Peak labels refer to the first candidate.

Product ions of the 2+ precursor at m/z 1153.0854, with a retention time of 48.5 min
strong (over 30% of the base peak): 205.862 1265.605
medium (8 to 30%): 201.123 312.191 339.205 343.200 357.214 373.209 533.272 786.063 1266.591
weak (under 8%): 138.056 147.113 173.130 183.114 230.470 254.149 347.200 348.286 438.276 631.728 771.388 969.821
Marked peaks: 147.113 y1+; 173.130 a2+; 183.114 b2-H2O+; 201.123 b2+; 254.149 b3-H2O+; 312.191 internal-PLT; 343.200 b4+; 357.214 internal-TAAL; 438.276 b5-H2O+; 533.272 y4+; 771.388 b8+; 1265.605 y10+
Putative peptide: VTAALAEDLGVPLTYEEWAEK, good, 90%
Modified residues: none | Theoretical neutral mass: 2304.1525 Da | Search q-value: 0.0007 | Protein match: S-layer protein (PFDSM3638_07005, A0A5C0XQN4) | Protein positions: 535-555 | Precursor neutral mass: 2304.156 Da | Residues whose order the peaks leave open: V1-T2, L5-D8, L9-V11, P12-E17, W18-E20

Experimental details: The sample was sourced from Pyrococcus furiosus. Structure-function study of archaeal RNA polymerase and Spt4/5 in Pyrococcus furiosus. Affinity purification-mass spectrometry compared His-tagged RNA polymerase (rpoD-tagged strain) pulldowns with a His-tag-only control strain to identify interacting proteins, four replicates each. Recorded for this sample: material: His-tag affinity eluate from cell lysate; genotype: His-tagged rpoD (RNA polymerase subunit D); treatment: pulldown bait: His-tagged RNA polymerase; time: 12 hours growth; medium: half-strength SME with yeast extract, peptone, pyruvate; setting: 95 °C, anaerobic. Digest: trypsin. The measurements were made on Q Exactive HF.